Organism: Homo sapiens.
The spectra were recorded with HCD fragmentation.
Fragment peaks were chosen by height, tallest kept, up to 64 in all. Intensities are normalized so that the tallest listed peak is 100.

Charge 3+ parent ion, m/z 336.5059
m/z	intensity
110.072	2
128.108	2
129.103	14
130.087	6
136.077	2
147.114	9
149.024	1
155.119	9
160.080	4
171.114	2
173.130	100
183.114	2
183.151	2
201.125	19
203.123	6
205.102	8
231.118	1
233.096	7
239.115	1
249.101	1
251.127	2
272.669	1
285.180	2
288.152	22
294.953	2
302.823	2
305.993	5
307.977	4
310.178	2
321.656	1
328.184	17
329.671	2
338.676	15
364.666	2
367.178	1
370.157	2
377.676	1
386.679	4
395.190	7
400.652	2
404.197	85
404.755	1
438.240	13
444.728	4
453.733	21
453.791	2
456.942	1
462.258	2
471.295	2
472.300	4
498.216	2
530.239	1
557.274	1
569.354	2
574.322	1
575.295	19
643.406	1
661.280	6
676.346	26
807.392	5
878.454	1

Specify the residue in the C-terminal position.
K = lysine.

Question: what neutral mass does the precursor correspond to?
A neutral mass of 1006.496 Da follows from (m/z − 1.00728) × 3.

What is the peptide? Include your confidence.
#1 TVMTHGAYK (almost certain, 99%)

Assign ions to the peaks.
173.130 a(2)
404.197 y(7) 2+
676.346 y(6)
288.152 y(5) 2+
453.733 y(8) 2+
201.125 b(2)
575.295 y(5)
338.676 y(6) 2+
129.103 y(1)-H2O
438.240 y(4)
147.114 y(1)
205.102 MT-CO internal
233.096 MT internal
395.190 y(7)-H2O 2+
203.123 VM-CO internal
130.087 y(1)-NH3
807.392 y(7)
444.728 y(8)-H2O 2+
110.072 imm H
136.077 imm Y
329.671 y(6)-H2O 2+
310.178 y(2)
183.114 b(2)-H2O
302.823 y(8) 3+
370.157 MTH internal
231.118 VM internal
367.178 THGA internal
239.115 TH internal